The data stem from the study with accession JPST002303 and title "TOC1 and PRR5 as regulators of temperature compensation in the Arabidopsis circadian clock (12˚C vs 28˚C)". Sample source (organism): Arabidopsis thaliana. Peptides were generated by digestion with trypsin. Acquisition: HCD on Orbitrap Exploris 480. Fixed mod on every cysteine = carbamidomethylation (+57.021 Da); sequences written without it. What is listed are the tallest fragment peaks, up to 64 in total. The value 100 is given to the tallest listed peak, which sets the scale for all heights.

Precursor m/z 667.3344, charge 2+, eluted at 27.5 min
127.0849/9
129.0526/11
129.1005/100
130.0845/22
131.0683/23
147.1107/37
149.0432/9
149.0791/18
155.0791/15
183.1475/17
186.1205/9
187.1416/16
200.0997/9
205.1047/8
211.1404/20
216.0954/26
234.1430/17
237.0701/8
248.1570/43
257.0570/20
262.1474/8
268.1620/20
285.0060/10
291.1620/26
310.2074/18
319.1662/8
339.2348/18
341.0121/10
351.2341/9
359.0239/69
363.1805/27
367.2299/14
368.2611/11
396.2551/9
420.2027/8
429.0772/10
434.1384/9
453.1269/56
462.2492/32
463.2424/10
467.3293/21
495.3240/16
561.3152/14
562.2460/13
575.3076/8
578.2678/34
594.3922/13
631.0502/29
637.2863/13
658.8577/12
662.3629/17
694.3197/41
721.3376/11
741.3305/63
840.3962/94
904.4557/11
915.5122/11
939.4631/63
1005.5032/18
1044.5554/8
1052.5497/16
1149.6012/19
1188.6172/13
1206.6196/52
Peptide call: (+42.01)-ASQTNQTVVDTK
ID confidence: near certain
PTMs: acetylation on the N-terminus
Precursor mass error: +1.6 ppm
Intensity explained: 22%
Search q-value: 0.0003
Precursor neutral mass: 1332.654 Da
Matched peaks: y1 at 147.1107, y2 at 248.1570, y3 at 363.1805, y4 at 462.2492, y5 at 561.3152, y6 at 662.3629, y8 at 904.4557, y9 at 1005.5032, y1-H2O at 129.1005, y1-NH3 at 130.0845
Probable second peptide in the scan: KGPLVVYGTEGSK (2+), giving b2 at 186.1205, y2 at 234.1430, y3 at 291.1620, b4 at 396.2551, y4 at 420.2027, b5 at 495.3240, y6 at 578.2678, b6 at 594.3922, y7 at 741.3305, y8 at 840.3962, b9 at 915.5122, y9 at 939.4631, b10 at 1044.5554, y10 at 1052.5497, y11 at 1149.6012, y12 at 1206.6196